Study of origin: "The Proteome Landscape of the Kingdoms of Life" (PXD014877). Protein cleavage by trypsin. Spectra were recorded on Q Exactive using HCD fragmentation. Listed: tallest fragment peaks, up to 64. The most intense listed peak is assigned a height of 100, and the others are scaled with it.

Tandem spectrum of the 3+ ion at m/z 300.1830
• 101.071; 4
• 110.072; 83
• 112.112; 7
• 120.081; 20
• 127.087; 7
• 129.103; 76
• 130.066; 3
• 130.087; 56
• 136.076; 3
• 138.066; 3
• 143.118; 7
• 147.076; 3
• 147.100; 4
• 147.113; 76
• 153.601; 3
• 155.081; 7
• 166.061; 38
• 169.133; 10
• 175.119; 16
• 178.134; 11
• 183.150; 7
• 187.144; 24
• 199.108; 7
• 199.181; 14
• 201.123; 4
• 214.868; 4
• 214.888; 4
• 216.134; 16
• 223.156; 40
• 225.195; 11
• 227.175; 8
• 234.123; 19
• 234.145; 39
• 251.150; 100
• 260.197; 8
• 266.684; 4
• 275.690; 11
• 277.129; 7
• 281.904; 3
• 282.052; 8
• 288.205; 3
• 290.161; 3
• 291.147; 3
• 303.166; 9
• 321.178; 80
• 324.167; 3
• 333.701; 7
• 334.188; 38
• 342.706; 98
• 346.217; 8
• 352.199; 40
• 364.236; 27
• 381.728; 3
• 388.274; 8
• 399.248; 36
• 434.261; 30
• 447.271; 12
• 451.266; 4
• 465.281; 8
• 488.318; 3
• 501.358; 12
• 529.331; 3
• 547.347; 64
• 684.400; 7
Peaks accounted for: 110.072 -> Imm-H, 129.103 -> y1-H2O, 130.087 -> y1-NH3, 147.113 -> y1, 187.144 -> a2, 199.181 -> int LL-CO, 201.123 -> int LS, 216.134 -> y2-H2O, 223.156 -> int LH-CO, 227.175 -> int LL, 234.145 -> y2, 251.150 -> int LH, 303.166 -> y3-H2O, 321.178 -> y3, 333.701 -> y6-H2O 2+, 334.188 -> b3-H2O, 342.706 -> y6 2+, 352.199 -> b3, 364.236 -> int LHL, 399.248 -> y7 2+, 434.261 -> y4, 447.271 -> b4-H2O, 451.266 -> int HLLS, 465.281 -> b4, 529.331 -> y5-H2O, 547.347 -> y5, 684.400 -> y6
Peptide: TLHLLSSK
Probability correct: 99%
Molecular formula: C40H71N11O12
Calculated mass: 897.5284 Da
Mass error: -1.3 ppm
Bonds covered: 7 of 7
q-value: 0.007
Protein match: Adenylyltransferase and sulfurtransferase MOCS3 (MOCS3, E1C3M4)
Species: Gallus gallus
Neutral mass: 897.527 Da
Order not fixed by the main ion series: none